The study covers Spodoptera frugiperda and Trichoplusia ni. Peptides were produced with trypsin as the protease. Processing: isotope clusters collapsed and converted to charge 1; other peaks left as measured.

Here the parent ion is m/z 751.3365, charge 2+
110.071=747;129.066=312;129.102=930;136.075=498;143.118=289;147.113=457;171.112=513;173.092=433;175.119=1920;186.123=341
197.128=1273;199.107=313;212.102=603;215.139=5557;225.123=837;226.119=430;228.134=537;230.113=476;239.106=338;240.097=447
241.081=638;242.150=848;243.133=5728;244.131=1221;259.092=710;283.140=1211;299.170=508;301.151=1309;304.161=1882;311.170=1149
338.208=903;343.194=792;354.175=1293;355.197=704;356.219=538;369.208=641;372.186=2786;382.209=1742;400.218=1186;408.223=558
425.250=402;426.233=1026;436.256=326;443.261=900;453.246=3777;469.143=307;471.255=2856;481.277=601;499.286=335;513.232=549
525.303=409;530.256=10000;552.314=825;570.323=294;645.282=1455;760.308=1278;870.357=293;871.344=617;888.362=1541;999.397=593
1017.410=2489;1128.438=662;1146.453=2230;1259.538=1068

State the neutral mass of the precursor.
1500.658 Da, which is the difference m/z − 1.00728 multiplied by 2.

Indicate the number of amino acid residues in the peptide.
Residues: 12.

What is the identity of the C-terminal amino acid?
R, arginine.

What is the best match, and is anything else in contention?
1. ELLEEQDDPEER - secure

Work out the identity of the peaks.
y1 +R = 175.12 | y2 +E = 304.16 | y4 +PE = 530.26 | y5 +D = 645.28 | y6 +D = 760.31 | y7 +Q = 888.36 | y8 +E = 1017.41 | y9 +E = 1146.45 | y10 +L = 1259.54 | b2 +EL = 243.13 | b3 +L = 356.22 | y4-NH3 = 513.23 | y7-H2O = 870.36 | y7-NH3 = 871.34 | y8-H2O = 999.40 | y9-H2O = 1128.44 | b2-H2O = 225.12 | b3-H2O = 338.21 | a2 = 215.14 | internal EE-H2O = 241.08 | internal EE = 259.09

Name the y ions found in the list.
y1, y2, y4, y5, y6, y7, y8, y9 and y10.

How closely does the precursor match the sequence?
Computed m/z 751.3363, giving +0.3 ppm error.

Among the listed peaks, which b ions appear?
b2 and b3.

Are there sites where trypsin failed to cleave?
None present.